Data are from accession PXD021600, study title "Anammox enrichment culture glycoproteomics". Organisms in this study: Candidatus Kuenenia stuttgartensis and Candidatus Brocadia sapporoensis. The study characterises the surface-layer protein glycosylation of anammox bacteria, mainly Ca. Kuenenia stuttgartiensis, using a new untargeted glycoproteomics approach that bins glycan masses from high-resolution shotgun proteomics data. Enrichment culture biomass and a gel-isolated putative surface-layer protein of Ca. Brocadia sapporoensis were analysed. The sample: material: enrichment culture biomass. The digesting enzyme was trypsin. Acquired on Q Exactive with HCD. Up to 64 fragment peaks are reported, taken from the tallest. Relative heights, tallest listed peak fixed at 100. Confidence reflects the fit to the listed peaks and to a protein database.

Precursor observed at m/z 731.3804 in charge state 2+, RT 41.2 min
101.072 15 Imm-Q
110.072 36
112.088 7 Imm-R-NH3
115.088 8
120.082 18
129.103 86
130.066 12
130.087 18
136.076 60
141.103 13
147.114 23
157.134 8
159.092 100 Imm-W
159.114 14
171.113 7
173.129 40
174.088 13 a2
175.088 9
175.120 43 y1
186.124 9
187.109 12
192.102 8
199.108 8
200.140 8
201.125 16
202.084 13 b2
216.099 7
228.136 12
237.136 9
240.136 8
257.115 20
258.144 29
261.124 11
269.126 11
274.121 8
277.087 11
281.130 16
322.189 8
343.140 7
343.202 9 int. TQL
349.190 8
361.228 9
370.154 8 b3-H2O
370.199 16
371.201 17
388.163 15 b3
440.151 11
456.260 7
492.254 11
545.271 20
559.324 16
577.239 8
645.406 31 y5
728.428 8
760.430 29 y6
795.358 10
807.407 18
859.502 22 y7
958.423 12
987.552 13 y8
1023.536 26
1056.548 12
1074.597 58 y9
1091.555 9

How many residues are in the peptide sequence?
A total of 12 residues.

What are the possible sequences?
1. NSWSQVDTQLKR | almost certain, 99%

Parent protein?
LemA family protein (KsCSTR_42050, Q1PXH0, Kuenenia stuttgartiensis), residues 38 to 49.

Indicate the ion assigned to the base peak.
The peak at m/z 159.092 belongs to Imm-W, i.e. the immonium ion of tryptophan.

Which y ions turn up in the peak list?
y1, y5, y6, y7, y8 and y9.

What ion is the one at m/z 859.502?
Peak m/z 859.502 -> y7: the last 7 residues (VDTQLKR), charge 1+.